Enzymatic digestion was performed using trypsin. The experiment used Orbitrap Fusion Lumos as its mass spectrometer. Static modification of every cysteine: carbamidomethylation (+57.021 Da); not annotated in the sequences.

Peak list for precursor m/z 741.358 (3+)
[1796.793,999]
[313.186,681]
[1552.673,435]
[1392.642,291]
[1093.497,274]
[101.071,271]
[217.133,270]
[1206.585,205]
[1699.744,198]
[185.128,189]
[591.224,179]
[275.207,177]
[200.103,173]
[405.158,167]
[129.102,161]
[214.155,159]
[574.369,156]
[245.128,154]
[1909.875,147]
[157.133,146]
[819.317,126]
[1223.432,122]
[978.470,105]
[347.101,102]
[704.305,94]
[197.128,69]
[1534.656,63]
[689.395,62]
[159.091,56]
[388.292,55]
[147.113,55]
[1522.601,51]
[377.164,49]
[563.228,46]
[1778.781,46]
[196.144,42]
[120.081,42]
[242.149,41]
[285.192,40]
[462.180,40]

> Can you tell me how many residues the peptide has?
Residues: 18.

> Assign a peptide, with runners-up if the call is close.
IAQIPFCGEIDCEDWIKK (prob. 0.99)

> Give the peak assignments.
101.07 is immonium Q, 120.08 is immonium F, 129.10 is y1-H2O, 147.11 is y1, 157.13 is a2, 159.09 is immonium W, 185.13 is b2, 200.10 is AQ internal, 214.16 is QI-CO internal, 217.13 is PF-CO internal, 242.15 is QI internal, 245.13 is PF internal, 275.21 is y2, 285.19 is a3, 313.19 is b3, 347.10 is CGE internal, 388.29 is y3, 405.16 is PFC internal, 462.18 is PFCG internal, 574.37 is y4, 591.22 is PFCGE internal, 689.40 is y5, 704.31 is PFCGEI internal, 978.47 is y7, 1093.50 is y8, 1206.59 is y9, 1392.64 is y11, 1534.66 is y12-H2O, 1552.67 is y12, 1699.74 is y13, 1778.78 is y14-H2O, 1796.79 is y14, 1909.88 is y15

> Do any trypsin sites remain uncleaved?
1, on the C-terminal side of K17.

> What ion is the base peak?
m/z 1796.793 is due to y14, that is, the last 14 residues (PFCGEIDCEDWIKK), charge 1+.

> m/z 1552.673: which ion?
The ion y12 accounts for m/z 1552.673: the last 12 residues (CGEIDCEDWIKK), charge 1+.

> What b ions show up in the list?
b2 and b3.